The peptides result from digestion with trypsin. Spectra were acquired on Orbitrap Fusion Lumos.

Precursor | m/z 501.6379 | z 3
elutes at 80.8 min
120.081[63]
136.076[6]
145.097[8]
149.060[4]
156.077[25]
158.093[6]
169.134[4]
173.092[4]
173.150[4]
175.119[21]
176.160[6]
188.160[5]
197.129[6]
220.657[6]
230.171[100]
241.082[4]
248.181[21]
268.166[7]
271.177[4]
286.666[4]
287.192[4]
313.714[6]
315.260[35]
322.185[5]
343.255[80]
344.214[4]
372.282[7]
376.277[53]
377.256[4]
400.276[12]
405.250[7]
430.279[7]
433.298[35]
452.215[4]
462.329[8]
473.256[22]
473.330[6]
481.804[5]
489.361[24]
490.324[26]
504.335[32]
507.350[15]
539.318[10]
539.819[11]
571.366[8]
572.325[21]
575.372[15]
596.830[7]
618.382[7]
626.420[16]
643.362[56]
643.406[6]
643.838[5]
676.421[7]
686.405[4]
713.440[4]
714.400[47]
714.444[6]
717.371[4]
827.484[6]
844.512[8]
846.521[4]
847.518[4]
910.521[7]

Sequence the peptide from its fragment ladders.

Precursor m/z 501.6379 at 3+ works out to 1501.892 Da neutral mass.

y series, C-terminal end first, starting from the mass of water plus a proton (19.018):
y1 376.277: +357.259 = K(+229.16)
y2 433.298: +57.021 = G
y3 504.335: +71.037 = A
y4 575.372: +71.037 = A
y5 676.421: +101.049 = T
MH+ minus the last y ion: 826.48 = residues not identified by this step

Reading the b ions from the N-terminus, with a proton (1.007) as the start:
b1 344.214: +343.207 = N with the terminal +229.16
b2 473.256: +129.042 = E
b3 572.325: +99.069 = V
b4 643.362: +71.037 = A
b5 714.400: +71.038 = A
b6 827.484: +113.084 = L/I

The matched peptide is (tmt)-NEVAALTAAGK(tmt), calculated mass 1501.887 Da. Telling L from I takes more than these masses.

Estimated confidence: 0.99
Matched peaks: 376.277 is y1+; 433.298 is y2+; 504.335 is y3+; 575.372 is y4+; 676.421 is y5+; 344.214 is b1+; 473.256 is b2+; 572.325 is b3+; 643.362 is b4+; 714.400 is b5+; 827.484 is b6+; 910.521 is b7-H2O+; 686.405 is a5+; 230.171 is whole tag